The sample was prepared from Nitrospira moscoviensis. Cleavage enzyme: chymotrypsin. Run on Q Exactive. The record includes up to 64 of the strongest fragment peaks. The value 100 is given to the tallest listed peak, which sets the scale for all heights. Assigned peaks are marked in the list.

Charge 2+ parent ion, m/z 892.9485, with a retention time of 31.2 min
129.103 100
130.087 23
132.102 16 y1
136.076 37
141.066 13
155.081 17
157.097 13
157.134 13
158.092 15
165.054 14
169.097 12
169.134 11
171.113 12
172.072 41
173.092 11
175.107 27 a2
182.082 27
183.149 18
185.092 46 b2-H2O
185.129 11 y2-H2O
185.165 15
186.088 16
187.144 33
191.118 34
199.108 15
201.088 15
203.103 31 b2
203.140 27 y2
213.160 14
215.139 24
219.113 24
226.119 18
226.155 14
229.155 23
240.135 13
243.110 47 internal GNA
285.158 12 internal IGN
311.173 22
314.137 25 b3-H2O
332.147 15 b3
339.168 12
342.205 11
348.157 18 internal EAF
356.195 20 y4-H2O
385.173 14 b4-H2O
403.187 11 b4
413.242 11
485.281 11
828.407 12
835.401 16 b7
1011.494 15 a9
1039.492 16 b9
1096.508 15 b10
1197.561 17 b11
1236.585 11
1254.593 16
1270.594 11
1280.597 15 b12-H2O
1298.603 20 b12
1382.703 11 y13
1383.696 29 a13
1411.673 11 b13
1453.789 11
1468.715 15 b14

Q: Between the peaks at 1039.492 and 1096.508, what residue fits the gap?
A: With a residue mass of 57.021, glycine (G) matches the gap of 57.016.

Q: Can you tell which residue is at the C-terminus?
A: L/I, that is, leucine or isoleucine.

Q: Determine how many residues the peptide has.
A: 17 residues long.

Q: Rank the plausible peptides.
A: TTEAFERGFGTTIGNAL (confidence 99%)

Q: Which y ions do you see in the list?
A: y1, y2 and y13.

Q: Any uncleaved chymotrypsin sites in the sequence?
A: Uncut after F5 and F9; total 2.

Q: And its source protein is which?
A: DNA-directed RNA polymerase subunit alpha (rpoA, A0A0K2G9L2), residues 29 to 45.

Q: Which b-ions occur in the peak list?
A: b2, b3, b4, b7, b9, b10, b11, b12, b13 and b14.